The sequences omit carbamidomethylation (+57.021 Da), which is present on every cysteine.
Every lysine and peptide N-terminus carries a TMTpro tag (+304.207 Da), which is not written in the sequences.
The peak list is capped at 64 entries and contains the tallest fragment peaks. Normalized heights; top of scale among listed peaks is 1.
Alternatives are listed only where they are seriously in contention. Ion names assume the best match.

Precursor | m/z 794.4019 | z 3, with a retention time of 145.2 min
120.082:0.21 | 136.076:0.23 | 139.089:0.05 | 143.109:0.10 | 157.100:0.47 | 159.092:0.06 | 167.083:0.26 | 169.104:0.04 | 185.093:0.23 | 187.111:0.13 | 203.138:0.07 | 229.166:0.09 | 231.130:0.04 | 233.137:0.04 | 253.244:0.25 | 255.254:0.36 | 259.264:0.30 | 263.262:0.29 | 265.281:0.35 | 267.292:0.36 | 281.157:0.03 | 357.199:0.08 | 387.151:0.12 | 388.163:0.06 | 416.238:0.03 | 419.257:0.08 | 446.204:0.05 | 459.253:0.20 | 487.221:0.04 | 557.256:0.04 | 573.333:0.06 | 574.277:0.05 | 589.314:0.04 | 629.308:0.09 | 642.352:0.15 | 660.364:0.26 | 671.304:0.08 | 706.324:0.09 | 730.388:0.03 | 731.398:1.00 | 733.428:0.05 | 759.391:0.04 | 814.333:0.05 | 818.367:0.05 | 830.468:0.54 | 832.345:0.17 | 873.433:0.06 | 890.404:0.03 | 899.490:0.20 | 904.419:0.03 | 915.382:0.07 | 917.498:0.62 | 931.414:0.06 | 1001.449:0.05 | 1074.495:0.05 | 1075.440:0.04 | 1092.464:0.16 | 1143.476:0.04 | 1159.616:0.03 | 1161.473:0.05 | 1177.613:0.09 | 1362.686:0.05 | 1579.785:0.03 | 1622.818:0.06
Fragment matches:
- imm(F), 120.082
- imm(Y), 136.076
- int. SP-H2O, 167.083
- int. SP, 185.093
- y(2), 203.138
- int. PSSD, 387.151
- b(2), 419.257
- int. PSFN, 446.204
- int. PSSDVA, 557.256
- b(4), 573.333
- b(5)-H2O, 642.352
- b(5), 660.364
- int. PYPSFN, 706.324
- b(6), 731.398
- y(8), 759.391
- b(7), 830.468
- y(9), 873.433
- b(8)-H2O, 899.490
- b(8), 917.498
- b(10)-H2O, 1159.616
- b(10), 1177.613
- b(14), 1622.818
Peptide: GGPGSAVSPYPSFNPSSDVAAL
Confidence: strong
Molecular formula: C100[13C]7H162N24[15N]2O35; Calculated monoisotopic mass: 2380.1871 Da; Precursor error: -1.4 ppm; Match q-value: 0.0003; Specificity: one end was not made by the enzyme

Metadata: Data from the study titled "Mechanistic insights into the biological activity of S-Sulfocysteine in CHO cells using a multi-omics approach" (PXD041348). The sample was obtained from Cricetulus griseus. Sample conditions: run type: fraction series; strain: CHO-K1 GS; material: cells; extract: tryptic peptides, high pH reversed-phase fraction; fraction: fraction 2. Digestion was done with trypsin. These spectra were measured on timsTOF Pro.